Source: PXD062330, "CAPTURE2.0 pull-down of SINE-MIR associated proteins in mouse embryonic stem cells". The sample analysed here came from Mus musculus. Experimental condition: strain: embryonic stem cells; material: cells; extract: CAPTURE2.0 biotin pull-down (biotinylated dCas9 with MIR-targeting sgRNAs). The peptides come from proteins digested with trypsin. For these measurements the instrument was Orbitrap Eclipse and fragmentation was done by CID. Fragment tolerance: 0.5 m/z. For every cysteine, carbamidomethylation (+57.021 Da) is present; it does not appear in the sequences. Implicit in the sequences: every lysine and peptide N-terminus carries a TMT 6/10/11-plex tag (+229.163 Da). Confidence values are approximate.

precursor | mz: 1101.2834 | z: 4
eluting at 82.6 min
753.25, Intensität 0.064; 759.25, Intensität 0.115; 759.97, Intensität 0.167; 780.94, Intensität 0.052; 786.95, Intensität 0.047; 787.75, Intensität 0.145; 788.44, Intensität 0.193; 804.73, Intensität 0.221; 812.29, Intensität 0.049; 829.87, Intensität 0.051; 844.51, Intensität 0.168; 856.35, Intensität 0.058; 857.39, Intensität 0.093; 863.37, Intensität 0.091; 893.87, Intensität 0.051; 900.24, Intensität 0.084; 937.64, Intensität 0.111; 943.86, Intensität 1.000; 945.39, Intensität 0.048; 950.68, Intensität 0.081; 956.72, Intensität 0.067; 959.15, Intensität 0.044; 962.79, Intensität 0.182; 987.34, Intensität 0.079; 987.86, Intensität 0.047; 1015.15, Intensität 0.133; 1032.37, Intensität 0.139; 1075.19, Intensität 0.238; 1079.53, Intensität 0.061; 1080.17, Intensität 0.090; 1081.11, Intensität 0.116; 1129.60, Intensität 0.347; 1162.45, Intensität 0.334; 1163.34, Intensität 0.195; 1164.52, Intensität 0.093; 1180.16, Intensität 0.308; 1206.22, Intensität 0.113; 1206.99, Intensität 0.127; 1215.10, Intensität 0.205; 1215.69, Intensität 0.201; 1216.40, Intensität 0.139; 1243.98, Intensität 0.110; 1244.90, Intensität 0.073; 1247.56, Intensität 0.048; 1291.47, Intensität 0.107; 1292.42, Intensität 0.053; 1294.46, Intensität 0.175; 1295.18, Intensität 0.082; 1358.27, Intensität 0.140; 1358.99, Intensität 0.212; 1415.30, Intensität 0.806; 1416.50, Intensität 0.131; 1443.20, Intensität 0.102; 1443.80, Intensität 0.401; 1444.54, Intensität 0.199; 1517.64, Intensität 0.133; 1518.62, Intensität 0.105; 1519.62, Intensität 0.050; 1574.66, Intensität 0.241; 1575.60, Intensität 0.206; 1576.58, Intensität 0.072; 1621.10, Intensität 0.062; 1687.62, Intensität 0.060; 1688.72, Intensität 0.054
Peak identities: 1162.45 (y9), 1291.47 (y10), 1517.64 (y12), 1574.66 (y13), 1687.62 (y14), 844.51 (y14^2), 959.15 (y16^2), 987.34 (y17^2), 950.68 (b15^2), 1015.15 (b16^2), 1079.53 (b17^2), 1129.60 (b18^2), 1215.10 (b20^2), 1243.98 (b21^2), 1294.46 (b22^2), 1358.27 (b23^2), 1443.20 (b25^2), 1621.10 (b28^2), 1206.22 (b20-H2O^2), 759.25 (y6-NH3 or y12^2), 1163.34 (y9 M+1), 1292.42 (y10 M+1), 1518.62 (y12 M+1), 1575.60 (y13 M+1), 1688.72 (y14 M+1)
Peptide call: VVDTESGAAAAVEKLEEVTAGTQLGPEEPCEQEDDNR 90%
PTMs: only the fixed ones
Calculated monoisotopic mass: 4401.1171 Da
Error: -2.9 ppm
Protein's organism: Mus musculus
Stretches of unproven order: V1-L15, T19-A20, P26-E27, P29-R37